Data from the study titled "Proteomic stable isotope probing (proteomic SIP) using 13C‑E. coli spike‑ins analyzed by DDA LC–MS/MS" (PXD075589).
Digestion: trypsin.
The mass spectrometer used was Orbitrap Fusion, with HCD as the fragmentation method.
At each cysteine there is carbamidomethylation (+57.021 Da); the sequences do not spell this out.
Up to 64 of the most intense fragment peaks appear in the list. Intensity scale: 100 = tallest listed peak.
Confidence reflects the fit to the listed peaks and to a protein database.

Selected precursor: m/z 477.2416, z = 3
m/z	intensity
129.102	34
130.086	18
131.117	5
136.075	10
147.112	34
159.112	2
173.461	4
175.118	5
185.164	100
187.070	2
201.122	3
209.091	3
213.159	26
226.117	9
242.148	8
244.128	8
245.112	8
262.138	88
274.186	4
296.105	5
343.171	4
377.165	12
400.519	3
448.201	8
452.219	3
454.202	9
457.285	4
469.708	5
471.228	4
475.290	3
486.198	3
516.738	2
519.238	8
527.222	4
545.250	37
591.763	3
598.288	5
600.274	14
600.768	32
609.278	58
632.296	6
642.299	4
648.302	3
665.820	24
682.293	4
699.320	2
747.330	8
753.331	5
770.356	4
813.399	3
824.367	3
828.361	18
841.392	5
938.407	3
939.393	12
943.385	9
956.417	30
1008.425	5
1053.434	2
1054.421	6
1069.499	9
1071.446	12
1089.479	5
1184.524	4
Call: VLQGERPMAADN(deam)K (0.99)
Modified residues: deamidation on N12 | Molecular formula: C59H100N18O21S | Monoisotopic mass: 1428.7031 Da | Mass error: -0.1 ppm | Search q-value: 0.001 | Measured neutral mass: 1428.703 Da | Residues whose order the peaks leave open: P7-M8
Interpreted peaks: 129.10 = y1-H2O+; 130.09 = y1-NH3+; 147.11 = y1+; 185.16 = a2+; 187.07 = int GE; 213.16 = b2+; 242.15 = int LQ; 244.13 = y2-H2O+; 245.11 = y2-NH3+; 262.14 = y2+; 343.17 = int GER; 377.17 = y3+; 448.20 = y4+; 452.22 = y8++; 471.23 = int QGER; 486.20 = int PMAAD; 516.74 = y9++; 519.24 = y5+; 545.25 = y10++; 600.27 = y11-H2O++; 600.77 = y11-NH3++; 609.28 = y11++; 642.30 = b12++; 665.82 = y12++; 747.33 = y7+